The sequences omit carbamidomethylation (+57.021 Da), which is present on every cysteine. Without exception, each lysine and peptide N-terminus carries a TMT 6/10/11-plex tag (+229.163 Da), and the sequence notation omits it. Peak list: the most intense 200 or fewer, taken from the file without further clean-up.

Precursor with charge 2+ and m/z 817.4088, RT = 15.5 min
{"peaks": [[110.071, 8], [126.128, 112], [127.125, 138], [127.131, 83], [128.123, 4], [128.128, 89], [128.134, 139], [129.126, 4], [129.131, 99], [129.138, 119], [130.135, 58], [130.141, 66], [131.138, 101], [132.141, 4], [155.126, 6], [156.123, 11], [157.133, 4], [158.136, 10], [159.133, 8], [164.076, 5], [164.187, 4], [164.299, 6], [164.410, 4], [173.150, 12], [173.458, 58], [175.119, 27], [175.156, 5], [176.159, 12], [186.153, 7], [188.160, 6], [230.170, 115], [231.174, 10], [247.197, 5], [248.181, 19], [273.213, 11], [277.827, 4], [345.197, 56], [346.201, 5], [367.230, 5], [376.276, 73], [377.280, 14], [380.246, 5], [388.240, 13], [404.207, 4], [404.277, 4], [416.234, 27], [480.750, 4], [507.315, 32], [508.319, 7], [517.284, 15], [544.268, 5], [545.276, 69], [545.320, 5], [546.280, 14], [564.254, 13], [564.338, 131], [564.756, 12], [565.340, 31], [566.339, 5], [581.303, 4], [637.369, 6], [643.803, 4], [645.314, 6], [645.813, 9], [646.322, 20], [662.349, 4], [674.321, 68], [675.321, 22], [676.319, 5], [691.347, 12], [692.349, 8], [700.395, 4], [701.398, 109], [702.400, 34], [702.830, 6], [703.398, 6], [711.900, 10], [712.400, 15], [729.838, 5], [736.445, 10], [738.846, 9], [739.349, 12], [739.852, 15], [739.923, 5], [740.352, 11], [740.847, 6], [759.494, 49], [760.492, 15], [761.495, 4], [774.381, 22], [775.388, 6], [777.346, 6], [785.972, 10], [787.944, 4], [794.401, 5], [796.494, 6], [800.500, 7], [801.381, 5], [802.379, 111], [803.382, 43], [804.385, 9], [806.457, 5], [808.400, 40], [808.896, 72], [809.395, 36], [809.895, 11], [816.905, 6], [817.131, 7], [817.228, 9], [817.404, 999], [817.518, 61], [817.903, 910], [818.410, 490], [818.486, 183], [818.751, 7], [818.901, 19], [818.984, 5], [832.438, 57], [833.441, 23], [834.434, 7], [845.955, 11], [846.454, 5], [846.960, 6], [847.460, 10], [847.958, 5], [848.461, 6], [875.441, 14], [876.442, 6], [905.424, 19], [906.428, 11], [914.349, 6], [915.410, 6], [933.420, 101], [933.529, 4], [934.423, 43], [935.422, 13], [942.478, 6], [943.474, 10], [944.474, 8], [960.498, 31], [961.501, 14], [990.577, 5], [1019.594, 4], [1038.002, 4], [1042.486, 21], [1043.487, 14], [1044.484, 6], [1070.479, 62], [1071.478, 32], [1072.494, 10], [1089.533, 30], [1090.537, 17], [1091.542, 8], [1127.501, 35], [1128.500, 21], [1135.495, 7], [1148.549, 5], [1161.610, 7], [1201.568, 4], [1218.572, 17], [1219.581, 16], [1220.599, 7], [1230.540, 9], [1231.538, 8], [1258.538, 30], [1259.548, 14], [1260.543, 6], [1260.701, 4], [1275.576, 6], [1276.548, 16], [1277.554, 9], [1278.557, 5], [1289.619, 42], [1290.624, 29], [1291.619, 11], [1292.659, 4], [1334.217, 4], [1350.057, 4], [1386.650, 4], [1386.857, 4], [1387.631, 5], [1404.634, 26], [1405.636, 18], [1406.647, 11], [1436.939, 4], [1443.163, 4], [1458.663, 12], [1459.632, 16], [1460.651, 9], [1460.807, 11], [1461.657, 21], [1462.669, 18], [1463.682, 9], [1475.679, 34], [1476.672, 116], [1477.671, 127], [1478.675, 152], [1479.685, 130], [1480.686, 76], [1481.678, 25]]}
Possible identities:
- DAEEQMHGMK - firm
Modified residues: only the fixed ones
Chemical formula: C62[13C]8H114N16[15N]2O22S2
Error: +1.5 ppm
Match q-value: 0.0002
Source protein: Coiled-coil domain-containing protein 136 (CCDC136, Q96JN2)
Position in protein: 305-314
Species: Homo sapiens
Stretches of unproven order: none
Explained peaks:
H immonium: 110.07
reporter: 126.13
reporter: 127.13
reporter: 127.13
reporter: 128.12
reporter: 128.13
reporter: 128.13
reporter: 129.13
reporter: 129.13
reporter: 129.14
reporter: 130.14
reporter: 130.14
reporter: 131.14
reporter isotope: 132.14
intact tag: 230.17
intact tag isotope: 231.17
b1: 345.20
b1 isotope: 346.20
y1: 376.28
y1 isotope: 377.28
a2: 388.24
b2: 416.23
y6 2+: 480.75
y2: 507.32
y2 isotope: 508.32
a3: 517.28
b3: 545.28
b3 isotope: 546.28
b8 2+: 564.25
y3: 564.34
b8 2+ isotope: 564.76
y3 isotope: 565.34
y3 2nd isotope: 566.34
y9 2+: 645.31
a4: 646.32
b4: 674.32
b4 isotope: 675.32
b4 2nd isotope: 676.32
y4: 701.40
y4 isotope: 702.40
y4 2nd isotope: 703.40
a5: 774.38
a5 isotope: 775.39
b5: 802.38
b5 isotope: 803.38
b5 2nd isotope: 804.39
precursor-H2O 2+: 808.40
precursor-NH3 2+: 808.90
precursor-NH3 2+ isotope: 809.40
precursor-NH3 2+ 2nd isotope: 809.90
precursor 2+: 817.40
precursor 2+ isotope: 817.90
precursor 2+ 2nd isotope: 818.41
y5: 832.44
y5 isotope: 833.44
a6: 905.42
a6 isotope: 906.43
b6-H2O: 915.41
b6: 933.42
b6 isotope: 934.42
b6 2nd isotope: 935.42
y6-NH3: 943.47
y6-NH3 isotope: 944.47
y6: 960.50
y6 isotope: 961.50
a7: 1042.49
a7 isotope: 1043.49
a7 2nd isotope: 1044.48
b7: 1070.48
b7 isotope: 1071.48
y7: 1089.53
y7 isotope: 1090.54
y7 2nd isotope: 1091.54
b8: 1127.50
b8 isotope: 1128.50
y8: 1218.57
y8 isotope: 1219.58
a9: 1230.54
a9 isotope: 1231.54
b9: 1258.54
b9 isotope: 1259.55
b9 2nd isotope: 1260.54
y9: 1289.62
y9 isotope: 1290.62
y9 2nd isotope: 1291.62

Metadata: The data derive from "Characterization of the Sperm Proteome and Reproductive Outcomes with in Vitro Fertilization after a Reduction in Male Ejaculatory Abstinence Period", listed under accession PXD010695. This one is from Homo sapiens. Recorded for this sample: material: sperm from semen; clinical group: normal. Digestion: trypsin. The instrument was Orbitrap Fusion, and the fragmentation method was HCD.